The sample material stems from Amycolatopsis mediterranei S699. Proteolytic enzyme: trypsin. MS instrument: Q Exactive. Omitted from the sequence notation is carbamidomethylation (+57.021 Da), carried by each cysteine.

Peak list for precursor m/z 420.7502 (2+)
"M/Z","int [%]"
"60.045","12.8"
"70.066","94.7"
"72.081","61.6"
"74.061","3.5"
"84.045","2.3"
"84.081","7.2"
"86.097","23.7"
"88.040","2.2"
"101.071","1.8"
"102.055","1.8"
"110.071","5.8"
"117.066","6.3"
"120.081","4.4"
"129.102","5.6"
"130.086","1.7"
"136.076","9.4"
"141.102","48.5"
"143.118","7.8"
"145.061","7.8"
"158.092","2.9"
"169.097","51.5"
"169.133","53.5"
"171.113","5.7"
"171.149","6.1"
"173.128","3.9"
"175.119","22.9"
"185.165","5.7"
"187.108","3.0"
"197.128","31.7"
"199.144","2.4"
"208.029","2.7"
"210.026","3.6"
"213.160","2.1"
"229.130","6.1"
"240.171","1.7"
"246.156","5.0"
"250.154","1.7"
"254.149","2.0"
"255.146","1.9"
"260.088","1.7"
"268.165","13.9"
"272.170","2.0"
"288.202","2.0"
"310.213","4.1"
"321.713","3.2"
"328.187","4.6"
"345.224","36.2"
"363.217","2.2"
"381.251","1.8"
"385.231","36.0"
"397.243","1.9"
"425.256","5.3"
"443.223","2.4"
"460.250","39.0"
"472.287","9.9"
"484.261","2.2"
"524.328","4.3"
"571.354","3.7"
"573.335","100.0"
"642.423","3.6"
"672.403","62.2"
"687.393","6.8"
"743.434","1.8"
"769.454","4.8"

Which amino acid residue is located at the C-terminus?
Arginine, written R.

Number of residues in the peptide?
The peptide is 8 residues long.

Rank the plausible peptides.
APVLDVAR
Est. probability: 0.98
Close rivals: none in contention

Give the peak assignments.
70.066 → immonium P
72.081 → immonium V
86.097 → immonium L/I
88.040 → immonium D
141.102 → a2
143.118 → VA-CO internal
158.092 → y1-NH3
169.097 → b2
169.133 → PV-CO internal
171.113 → VA internal
175.119 → y1
185.165 → VL-CO internal
197.128 → PV internal
213.160 → VL internal
229.130 → y2-NH3
240.171 → a3
246.156 → y2
250.154 → b3-H2O
268.165 → b3
310.213 → PVL internal
328.187 → VLD internal
345.224 → y3
381.251 → b4
385.231 → y7++
443.223 → y4-NH3
460.250 → y4
573.335 → y5
672.403 → y6
769.454 → y7

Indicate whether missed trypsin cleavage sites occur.
None were missed.

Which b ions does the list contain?
b2, b3 and b4.

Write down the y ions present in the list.
y1, y2, y3, y4, y5, y6 and y7.